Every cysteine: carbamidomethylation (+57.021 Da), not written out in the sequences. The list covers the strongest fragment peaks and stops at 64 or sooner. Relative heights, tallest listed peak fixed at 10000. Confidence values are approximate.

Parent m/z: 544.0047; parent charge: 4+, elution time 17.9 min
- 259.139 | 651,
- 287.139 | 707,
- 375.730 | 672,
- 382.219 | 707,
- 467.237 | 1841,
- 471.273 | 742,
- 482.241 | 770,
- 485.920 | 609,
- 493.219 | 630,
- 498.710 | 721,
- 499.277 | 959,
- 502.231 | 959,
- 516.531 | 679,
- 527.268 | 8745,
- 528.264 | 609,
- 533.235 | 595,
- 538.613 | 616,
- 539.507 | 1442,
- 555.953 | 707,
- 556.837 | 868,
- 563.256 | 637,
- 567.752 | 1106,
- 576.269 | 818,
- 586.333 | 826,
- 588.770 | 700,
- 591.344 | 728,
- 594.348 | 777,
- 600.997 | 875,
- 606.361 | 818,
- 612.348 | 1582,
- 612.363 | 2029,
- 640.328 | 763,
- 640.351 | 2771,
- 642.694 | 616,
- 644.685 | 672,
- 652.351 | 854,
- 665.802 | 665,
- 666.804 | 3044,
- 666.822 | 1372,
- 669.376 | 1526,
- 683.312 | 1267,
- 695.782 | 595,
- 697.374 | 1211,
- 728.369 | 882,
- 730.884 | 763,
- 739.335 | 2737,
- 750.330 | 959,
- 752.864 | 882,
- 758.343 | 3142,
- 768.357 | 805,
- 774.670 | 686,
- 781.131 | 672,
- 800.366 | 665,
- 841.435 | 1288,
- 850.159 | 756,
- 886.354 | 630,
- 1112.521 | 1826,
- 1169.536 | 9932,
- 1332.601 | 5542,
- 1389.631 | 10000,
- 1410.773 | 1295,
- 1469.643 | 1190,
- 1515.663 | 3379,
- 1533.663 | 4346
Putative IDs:
1. RPESGLGSGYGGRSESEYER [probable, 90%]
PTMs: none
Calculated mass: 2171.9832 Da
Error: +3.0 ppm
Share of listed intensity explained: 57%
Bonds covered: 9 of 19
Peak annotations:
467.237 → y3
683.312 → y5
1112.521 → y9
1169.536 → y10
1332.601 → y11
666.804 → y11²⁺
1389.631 → y12
527.268 → b5
640.351 → b6
697.374 → b7
841.435 → b9
287.139 → y2-NH3
576.269 → y10-H2O²⁺
1515.663 → y14-H2O
758.343 → y14-H2O²⁺
669.376 → a7
539.507 → parent-H2O⁴⁺

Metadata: The sample was prepared from Arabidopsis thaliana. Experimental condition: material: seedlings; time: 10 days; extract: anti-GFP immunoprecipitation. Digestion of the proteins employed trypsin. Fragmentation by CID; spectra measured on timsTOF Pro.